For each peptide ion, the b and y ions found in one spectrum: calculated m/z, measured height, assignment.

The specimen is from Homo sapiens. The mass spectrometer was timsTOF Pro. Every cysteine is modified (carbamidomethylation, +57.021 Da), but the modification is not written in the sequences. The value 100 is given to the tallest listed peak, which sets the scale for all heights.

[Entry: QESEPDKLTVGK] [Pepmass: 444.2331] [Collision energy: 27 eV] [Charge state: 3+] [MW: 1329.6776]
Ion m/z	Intensity	annotation
204.134	70	y2
258.108	31	b2
303.203	34	y3
323.218	16	y6^2
404.250	54	y4
429.258	100	y8^2
517.334	61	y5
537.295	28	y10^2
645.429	28	y6
760.456	40	y7
857.509	31	y8
927.442	33	b8
986.552	18	y9

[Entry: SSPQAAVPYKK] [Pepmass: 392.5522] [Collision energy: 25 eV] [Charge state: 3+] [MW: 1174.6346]
Ion m/z	Intensity	annotation
438.271	100	y3
471.220	54	b5
535.324	28	y4
542.257	52	b6
634.392	28	y5
705.429	52	y6
776.466	47	y7
904.525	71	y8

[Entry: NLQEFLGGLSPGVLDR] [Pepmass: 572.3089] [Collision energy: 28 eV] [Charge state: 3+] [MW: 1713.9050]
Ion m/z	Intensity	annotation
328.690	47	y6^2
356.193	25	b3
372.206	55	y7^2
403.230	37	y3
485.235	100	b4
502.298	36	y4
559.320	44	y5
632.304	55	b5
656.373	59	y6
743.405	30	y7
859.431	40	b8
970.532	16	y10
1059.547	22	b10

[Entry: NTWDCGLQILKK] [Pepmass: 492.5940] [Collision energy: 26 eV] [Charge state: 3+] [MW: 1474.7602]
Ion m/z	Intensity	annotation
275.208	90	y2
315.221	52	y5^2
388.292	64	y3
400.274	92	y7^2
480.289	70	y8^2
501.376	43	y4
537.802	100	y9^2
629.434	39	y5
630.842	93	y10^2
799.540	52	y7

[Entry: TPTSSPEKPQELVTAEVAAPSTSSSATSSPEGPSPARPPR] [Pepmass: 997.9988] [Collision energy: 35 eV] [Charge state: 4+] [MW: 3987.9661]
Ion m/z	Intensity	annotation
580.812	47	y11^2
828.410	8	b8
848.425	64	b16^2
925.463	60	b9
968.997	76	b19^2
978.474	49	y20^2
1027.001	100	y21^2
1098.038	52	y23^2
1147.572	62	y24^2
1298.136	59	y27^2

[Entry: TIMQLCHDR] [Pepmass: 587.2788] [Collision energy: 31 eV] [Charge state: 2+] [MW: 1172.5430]
Ion m/z	Intensity	annotation
215.139	51	b2
290.146	46	y2
346.180	34	b3
427.205	72	y3
474.238	41	b4
587.235	34	y4
587.322	25	b5
700.320	100	y5
747.353	24	b6
828.378	41	y6
959.419	56	y7
999.439	21	b8
1072.503	16	y8

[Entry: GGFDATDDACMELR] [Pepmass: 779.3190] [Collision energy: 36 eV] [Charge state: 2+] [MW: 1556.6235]
Ion m/z	Intensity	annotation
417.246	100	y3
448.183	59	b5
548.286	89	y4
549.230	61	b6
708.317	49	y5
779.354	74	y6
894.381	64	y7
1009.408	24	y8
1110.455	48	y9
1181.493	65	y10

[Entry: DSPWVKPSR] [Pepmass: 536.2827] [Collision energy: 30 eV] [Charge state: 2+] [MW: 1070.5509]
Ion m/z	Intensity	annotation
359.204	100	y3
486.198	99	b4
487.299	74	y4
586.367	77	y5
772.446	53	y6
810.414	43	b7
869.499	57	y7